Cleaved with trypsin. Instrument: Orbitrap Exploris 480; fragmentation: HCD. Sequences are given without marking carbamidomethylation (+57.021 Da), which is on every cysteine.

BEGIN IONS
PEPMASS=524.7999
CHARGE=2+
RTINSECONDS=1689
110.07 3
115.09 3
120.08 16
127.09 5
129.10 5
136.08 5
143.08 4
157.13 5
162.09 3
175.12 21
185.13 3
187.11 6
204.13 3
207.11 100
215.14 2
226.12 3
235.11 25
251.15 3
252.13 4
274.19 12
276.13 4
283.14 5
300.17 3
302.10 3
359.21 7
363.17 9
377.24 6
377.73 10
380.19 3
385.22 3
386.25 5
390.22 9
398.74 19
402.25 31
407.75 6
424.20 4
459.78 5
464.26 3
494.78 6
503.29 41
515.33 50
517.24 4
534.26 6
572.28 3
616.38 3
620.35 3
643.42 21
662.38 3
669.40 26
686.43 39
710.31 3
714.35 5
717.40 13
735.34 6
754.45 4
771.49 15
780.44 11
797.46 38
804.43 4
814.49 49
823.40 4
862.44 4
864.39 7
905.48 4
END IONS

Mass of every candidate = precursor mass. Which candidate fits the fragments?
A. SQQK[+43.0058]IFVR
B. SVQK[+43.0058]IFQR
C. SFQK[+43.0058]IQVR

C, i.e. SFQK[+43.0058]IQVR. Number of matched b and y ions: 2 for A, 2 for B and 10 for C.

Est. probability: 90%
Fragment matches: 120.08 [immonium F], 175.12 [y1], 207.11 [a2], 235.11 [b2], 274.19 [y2], 276.13 [internal-FQ], 300.17 [internal-QK[+43.0058]], 363.17 [b3], 385.22 [y3-NH3], 402.25 [y3], 407.75 [y6 2+], 515.33 [y4], 517.24 [b4-NH3], 534.26 [b4], 669.40 [y5-NH3], 686.43 [y5], 797.46 [y6-NH3], 814.49 [y6]